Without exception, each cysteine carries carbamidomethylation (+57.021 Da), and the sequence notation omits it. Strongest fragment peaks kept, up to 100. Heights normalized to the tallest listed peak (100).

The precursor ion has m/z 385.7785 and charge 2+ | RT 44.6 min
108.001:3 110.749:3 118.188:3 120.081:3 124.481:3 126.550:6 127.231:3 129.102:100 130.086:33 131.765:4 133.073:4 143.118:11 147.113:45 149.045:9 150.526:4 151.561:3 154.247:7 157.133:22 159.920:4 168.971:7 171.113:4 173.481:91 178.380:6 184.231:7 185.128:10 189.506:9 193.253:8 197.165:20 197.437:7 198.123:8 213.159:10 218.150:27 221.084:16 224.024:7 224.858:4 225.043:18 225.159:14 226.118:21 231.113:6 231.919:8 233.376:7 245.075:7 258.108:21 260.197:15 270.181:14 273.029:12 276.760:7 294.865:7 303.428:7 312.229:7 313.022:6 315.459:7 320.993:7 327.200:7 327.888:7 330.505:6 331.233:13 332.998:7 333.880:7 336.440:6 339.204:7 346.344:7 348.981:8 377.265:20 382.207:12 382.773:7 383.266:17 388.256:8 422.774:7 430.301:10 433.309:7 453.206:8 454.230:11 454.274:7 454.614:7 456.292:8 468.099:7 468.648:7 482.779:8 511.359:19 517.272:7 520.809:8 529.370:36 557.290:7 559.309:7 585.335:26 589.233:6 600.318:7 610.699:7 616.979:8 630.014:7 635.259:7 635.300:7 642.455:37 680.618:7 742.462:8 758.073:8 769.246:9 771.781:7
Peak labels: y1 (147.113), y2 (260.197), y3 (331.233), y4 (430.301), y5 (529.370), y6 (642.455), b5 (511.359), y1-H2O (129.102), y1-NH3 (130.086), b2-NH3 (225.159), precursor-NH3 2+ (377.265), VVA internal (270.181), LVV internal (312.229), LVVA internal (383.266)
Best candidate: KLVVAIK (99%)
Mods: none; Mass error: -0.1 ppm; Intensity explained: 33%; Bonds covered: 6 of 6; Protein match: Glutamate dehydrogenase (CHLRE_05g232150v5, A0A2K3DS23); Stretches of unproven order: none

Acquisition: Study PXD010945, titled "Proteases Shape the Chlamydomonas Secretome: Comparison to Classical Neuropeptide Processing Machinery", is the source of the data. Taxon: Chlamydomonas reinhardtii. The protease used was trypsin. Acquired on Orbitrap Fusion with HCD.